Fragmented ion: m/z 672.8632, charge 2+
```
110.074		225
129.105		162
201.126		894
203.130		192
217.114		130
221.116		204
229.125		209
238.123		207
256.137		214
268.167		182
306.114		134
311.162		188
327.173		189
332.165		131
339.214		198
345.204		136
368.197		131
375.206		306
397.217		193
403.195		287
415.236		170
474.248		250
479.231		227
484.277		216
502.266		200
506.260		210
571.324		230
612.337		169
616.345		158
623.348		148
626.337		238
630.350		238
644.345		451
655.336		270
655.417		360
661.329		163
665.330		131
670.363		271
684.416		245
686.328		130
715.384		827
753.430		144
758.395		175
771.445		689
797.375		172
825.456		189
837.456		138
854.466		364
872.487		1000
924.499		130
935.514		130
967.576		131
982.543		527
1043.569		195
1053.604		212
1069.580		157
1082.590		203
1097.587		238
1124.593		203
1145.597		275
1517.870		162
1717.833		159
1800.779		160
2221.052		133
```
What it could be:
#1 PSAFVAAAPVAAATT [near certain]
Modified residues: none; Formula: C61H97N15O19; Monoisotopic mass: 1343.7085 Da; Intensity explained: 33%; Bonds covered: 8 of 14; Source protein: Large ribosomal subunit protein uL10 (RPLP0, P05388); Position in protein: 272-286; Taxon: Homo sapiens; Stretches of unproven order: P1-A3, P9-A11
Ions assigned: y2 (221.116); y7 (630.350); b3 (256.137); b4 (403.195); b5 (502.266); b7 (644.345); b8 (715.384); b11 (982.543); b12 (1053.604); b13 (1124.593); y7-18 (612.337); y10-18 (825.456); y11-18 (924.499); b3-18 (238.123); b5-18 (484.277); b7-18 (626.337); a4 (375.206); a7 (616.345); internal APV (268.167)

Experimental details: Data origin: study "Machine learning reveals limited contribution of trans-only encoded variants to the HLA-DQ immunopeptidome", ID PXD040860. organism=Homo sapiens. Sample conditions: run type: fraction series; strain: IHW09100; material: HLA-homozygous B lymphoblastoid cells; medium: RPMI with 15% fetal bovine serum and sodium pyruvate; extract: HLA-DQ-bound peptides (SPVL3 antibody affinity eluate); fraction: RP-HPLC fraction 20. Was there a digestion step? No, the peptides were measured without protease treatment. The measurements were made on TripleTOF 5600.